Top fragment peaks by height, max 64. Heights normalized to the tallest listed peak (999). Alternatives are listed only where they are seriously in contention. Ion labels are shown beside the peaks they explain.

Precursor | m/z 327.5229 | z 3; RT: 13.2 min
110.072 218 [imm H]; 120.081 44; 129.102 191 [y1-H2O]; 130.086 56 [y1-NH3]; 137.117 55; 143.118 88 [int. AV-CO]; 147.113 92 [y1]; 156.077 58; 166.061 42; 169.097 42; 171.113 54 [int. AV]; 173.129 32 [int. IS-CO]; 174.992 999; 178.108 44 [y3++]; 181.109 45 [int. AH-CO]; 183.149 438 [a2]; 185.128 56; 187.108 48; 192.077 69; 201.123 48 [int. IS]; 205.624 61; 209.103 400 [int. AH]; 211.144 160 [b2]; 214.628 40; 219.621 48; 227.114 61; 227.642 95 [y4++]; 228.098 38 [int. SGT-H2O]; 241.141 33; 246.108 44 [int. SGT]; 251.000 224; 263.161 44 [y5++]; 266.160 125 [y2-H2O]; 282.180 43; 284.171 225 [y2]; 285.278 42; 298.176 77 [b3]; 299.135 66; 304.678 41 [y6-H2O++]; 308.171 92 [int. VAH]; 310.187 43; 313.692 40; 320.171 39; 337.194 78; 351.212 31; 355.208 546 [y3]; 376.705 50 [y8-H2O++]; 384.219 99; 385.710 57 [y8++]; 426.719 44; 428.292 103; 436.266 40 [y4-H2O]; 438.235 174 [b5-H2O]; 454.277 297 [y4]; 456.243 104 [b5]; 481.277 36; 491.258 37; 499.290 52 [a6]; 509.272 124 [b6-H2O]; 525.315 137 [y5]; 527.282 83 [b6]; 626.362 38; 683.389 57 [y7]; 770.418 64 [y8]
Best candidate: PISGTAVAHK
Assignment confidence: very high
PTMs: none
Precursor error: +1.8 ppm
Bond coverage: 7 of 9
From protein: SPARC-related modular calcium-binding protein 2 (SMOC2, Q9H3U7)
Position in protein: 140-149
Order not shown by the fragments: P1-I2, G4-T5

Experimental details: The sample derives from Homo sapiens. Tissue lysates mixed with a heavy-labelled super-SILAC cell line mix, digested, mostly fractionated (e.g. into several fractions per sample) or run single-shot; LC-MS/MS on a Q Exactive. Cleavage enzyme: trypsin. Dissociation method: HCD.